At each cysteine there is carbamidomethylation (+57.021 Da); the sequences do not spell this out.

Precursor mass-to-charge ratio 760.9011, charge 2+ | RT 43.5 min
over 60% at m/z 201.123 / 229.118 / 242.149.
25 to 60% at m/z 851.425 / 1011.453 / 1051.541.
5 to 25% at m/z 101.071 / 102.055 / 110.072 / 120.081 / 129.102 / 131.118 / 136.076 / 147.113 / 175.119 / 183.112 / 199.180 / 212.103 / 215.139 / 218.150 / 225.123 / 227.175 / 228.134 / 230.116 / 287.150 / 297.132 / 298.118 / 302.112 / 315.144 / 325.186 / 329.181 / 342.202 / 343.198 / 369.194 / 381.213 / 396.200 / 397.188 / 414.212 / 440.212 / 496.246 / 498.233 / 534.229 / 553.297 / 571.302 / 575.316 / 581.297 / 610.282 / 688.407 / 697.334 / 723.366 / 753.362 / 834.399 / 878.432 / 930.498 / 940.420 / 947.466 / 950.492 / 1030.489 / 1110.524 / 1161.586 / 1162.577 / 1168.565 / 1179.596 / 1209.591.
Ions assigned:
* 147.113 = y1 +K
* 218.150 = y2 +A
* 381.213 = y3 +Y
* 610.282 = y5 +ND
* 723.366 = y6 +L
* 851.425 = y7 +Q
* 950.492 = y8 +V
* 1051.541 = y9 +T
* 1179.596 = y10 +Q
* 229.118 = b2 +DI
* 342.202 = b3 +L
* 571.302 = b5 +QT
* 129.102 = y1-H2O
* 834.399 = y7-NH3
* 1161.586 = y10-H2O
* 1162.577 = y10-NH3
* 581.297 = y10-H2O 2+
* 553.297 = b5-H2O
* 201.123 = a2
* 199.180 = internal-IL-CO
* 227.175 = internal-IL
* 228.134 = internal-VQ
* 242.149 = internal-LQ
* 325.186 = internal-LQT-H2O
* 329.181 = internal-QTV
* 343.198 = internal-LQT
* 101.071 = Q immonium
* 136.076 = Y immonium
Leading candidate: DILQTVQLNDYAK - 99%
Modifications: none; Error: -0.4 ppm; Bonds covered: 10 of 12; Measured neutral mass: 1519.788 Da; Order taken from the database: D1-I2, N9-D10

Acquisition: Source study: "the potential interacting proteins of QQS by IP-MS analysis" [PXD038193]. The sample originates from Arabidopsis thaliana. The study looks for proteins that interact with QQS in Arabidopsis anthers at flower stages 12-15. Anthers from plants overexpressing tagged QQS (35S:QQS-Flag or 35S:QQS-GFP) and from wild type were immunoprecipitated with anti-FLAG or anti-GFP and analysed by MS. Wild type serves as the background control for each tag. Digestion of the proteins employed trypsin. The spectra come from LTQ, and fragmentation was by HCD.